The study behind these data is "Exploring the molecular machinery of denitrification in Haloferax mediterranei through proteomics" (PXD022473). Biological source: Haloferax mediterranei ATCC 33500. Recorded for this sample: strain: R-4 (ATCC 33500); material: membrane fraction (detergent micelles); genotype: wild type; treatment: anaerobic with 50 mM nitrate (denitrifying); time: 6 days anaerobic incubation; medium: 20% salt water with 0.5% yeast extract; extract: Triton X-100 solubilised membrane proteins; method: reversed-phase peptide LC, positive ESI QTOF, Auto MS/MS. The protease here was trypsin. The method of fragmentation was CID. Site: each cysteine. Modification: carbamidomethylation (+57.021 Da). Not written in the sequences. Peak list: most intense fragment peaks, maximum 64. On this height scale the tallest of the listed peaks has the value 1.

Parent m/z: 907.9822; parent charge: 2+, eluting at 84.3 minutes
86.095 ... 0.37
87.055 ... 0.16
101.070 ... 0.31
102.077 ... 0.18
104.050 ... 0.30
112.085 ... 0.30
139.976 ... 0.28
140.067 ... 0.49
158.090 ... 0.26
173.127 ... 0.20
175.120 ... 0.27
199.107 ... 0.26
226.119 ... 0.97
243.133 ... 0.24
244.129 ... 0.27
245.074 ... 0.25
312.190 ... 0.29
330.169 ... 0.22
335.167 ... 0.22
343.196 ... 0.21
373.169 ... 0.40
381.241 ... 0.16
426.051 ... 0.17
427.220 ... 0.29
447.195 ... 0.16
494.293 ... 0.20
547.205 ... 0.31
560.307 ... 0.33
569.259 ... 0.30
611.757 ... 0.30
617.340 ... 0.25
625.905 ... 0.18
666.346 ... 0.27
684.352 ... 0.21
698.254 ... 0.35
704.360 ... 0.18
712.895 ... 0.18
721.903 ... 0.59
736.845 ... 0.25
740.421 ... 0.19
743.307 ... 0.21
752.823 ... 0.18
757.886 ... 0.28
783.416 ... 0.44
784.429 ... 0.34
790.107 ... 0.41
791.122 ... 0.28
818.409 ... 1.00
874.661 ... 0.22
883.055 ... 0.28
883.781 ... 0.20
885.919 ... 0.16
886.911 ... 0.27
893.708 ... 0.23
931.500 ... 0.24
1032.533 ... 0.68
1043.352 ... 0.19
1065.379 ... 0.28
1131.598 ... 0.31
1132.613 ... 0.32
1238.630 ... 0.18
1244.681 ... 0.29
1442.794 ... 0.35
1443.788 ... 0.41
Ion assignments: y1 +R (175.120) | y6 (560.307) | y7 +G (617.340) | y8 +S (704.360) | y10 +GG (818.409) | y11 +L (931.500) | y12 +T (1032.533) | y13 +V (1131.598) | y14 +L (1244.681) | y16 +PT (1442.794) | y16(2+) (721.903) | b2 +[Carbamyl]-SI (244.129) | b3 +E (373.169) | b6 +PTL (684.352) | b7 +V (783.416) | y1-NH3 (158.090) | y16-H2O(2+) (712.895) | b2-H2O (226.119) | b6-H2O (666.346) | int. PT (199.107) | int. IE (243.133) | int. PTL (312.190) | immonium L/I (86.095) | y16 iso1 (1443.788)
Shortlist:
- [Carbamyl]-SIEPTLVTLGGSGGASGLR	probable
Mods: carbamylation on the N-terminus
Monoisotopic mass: 1813.9534 Da
Error: -2.0 ppm
Intensity explained: 47%
Protein: A-type ATP synthase subunit F (atpF, I3R1D0)
Location: 74-92
Order not shown by the fragments: S1-I2, P4-T5, G14-L18